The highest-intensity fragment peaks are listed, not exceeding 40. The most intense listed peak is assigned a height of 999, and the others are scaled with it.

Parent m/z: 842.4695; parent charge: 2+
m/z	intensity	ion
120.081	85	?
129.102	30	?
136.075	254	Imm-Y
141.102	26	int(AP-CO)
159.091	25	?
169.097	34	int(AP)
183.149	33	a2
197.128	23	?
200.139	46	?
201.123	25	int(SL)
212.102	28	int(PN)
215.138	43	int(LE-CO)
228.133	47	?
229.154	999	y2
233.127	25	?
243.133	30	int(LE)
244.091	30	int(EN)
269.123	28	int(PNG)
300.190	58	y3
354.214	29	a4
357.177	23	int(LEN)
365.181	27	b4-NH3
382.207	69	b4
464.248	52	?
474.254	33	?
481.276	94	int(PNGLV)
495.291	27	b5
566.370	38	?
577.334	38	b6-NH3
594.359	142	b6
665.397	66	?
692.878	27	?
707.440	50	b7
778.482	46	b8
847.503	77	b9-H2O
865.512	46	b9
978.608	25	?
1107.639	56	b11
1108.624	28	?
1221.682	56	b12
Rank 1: LPNGLVIASLENYAPL
Estimated confidence: 99%
Also possible: none
Mods: none
Formula: C78H126N18O23
Precursor error: +0.1 ppm
Cleavages seen: 10 of 15
Protein match: Cytochrome b-c1 complex subunit 2, mitochondrial (Uqcrc2, Q9DB77)
Residues: 43-58
Organism: Mus musculus
Measured neutral mass: 1682.924 Da
Order not shown by the fragments: L1-G4, L10-E11, P15-L16

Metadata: The sample material stems from Mus musculus. Conditions of this sample: genotype: wild type. Proteolytic enzyme: trypsin. The spectra come from Q Exactive Plus, and fragmentation was by HCD.